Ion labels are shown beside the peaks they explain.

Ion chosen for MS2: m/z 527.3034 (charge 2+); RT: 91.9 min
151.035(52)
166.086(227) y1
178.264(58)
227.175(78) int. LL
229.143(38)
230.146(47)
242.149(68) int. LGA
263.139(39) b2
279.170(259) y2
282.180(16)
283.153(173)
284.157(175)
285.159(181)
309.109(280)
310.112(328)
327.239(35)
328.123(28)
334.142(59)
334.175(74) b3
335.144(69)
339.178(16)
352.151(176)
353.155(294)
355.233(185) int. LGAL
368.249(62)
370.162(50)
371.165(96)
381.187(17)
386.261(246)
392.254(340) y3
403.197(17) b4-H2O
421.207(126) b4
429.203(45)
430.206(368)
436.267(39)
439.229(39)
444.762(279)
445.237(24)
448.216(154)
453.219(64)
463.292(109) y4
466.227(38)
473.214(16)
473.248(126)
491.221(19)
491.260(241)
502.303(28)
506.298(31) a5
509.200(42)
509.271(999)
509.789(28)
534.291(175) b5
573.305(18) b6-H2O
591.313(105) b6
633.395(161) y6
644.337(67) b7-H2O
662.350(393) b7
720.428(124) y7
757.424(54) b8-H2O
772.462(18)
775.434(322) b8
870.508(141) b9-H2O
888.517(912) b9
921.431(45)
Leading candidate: VYASLGALLF, probability 99%
Modifications: none
Calculated mass: 1052.5906 Da
Precursor error: +1.5 ppm
Share of listed intensity explained: 44%
Backbone bonds with an ion: 8 of 9
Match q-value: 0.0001
Taxon: Homo sapiens
Observed mass: 1052.592 Da

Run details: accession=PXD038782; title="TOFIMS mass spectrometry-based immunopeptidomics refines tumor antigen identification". The sample under study is from Homo sapiens. Sample details: extract: HLA ligand immunoaffinity purification; method: Orbitrap Fusion Lumos DDA. The experiment did not involve protease digestion of the sample. The technique used to fragment the peptides was CID.